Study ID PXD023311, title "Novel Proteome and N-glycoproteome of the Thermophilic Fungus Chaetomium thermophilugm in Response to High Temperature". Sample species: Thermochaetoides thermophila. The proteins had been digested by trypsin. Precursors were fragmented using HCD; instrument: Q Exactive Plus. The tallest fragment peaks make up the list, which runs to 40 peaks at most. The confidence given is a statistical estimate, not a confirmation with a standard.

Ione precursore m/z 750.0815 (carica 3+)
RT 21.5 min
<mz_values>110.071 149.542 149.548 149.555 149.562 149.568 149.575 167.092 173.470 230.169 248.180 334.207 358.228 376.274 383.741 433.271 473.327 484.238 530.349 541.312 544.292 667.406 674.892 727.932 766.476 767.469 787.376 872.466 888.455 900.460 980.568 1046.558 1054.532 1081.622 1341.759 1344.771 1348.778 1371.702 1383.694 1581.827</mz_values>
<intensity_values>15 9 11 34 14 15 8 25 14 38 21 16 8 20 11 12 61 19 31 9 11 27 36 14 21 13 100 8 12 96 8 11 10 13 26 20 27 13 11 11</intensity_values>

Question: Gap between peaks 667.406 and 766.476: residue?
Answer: The gap amounts to 99.070; the matching residue is valine (V) at residue mass 99.068.

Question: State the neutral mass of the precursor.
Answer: It comes to 2247.223 Da, via (m/z − 1.00728) × 3.

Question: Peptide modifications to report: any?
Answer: Yes, record a TMT 6/10/11-plex tag on the N-terminus, carbamidomethylation on H14 and a TMT 6/10/11-plex tag on K16.

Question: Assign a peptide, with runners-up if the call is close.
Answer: [TMT6plex]-QGEQDIPGLTDVVH[Carbamidomethyl]PK[TMT6plex]
Assignment confidence: highly likely

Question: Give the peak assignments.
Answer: 787.376: b5; 900.460: b6; 473.327: y2; 230.169: cleaved tag; 674.892: y10++; 667.406: y3; 1348.778: y10; 766.476: y4; 376.274: y1; 484.238: internal-PGLTD; 334.207: y3++; 110.071: imm(H); 1081.622: y7; 888.455: b14++; 433.271: y5++; 383.741: y4++; 1383.694: b11; 1581.827: b13; 544.292: b3; 1054.532: b8; 541.312: y7++; 980.568: y6; 872.466: a6; 358.228: b1

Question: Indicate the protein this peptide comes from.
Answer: 40S ribosomal protein S6 (CTHT_0005340, G0RY43, Chaetomium thermophilum), residues 116 to 131.

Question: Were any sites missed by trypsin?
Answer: None present.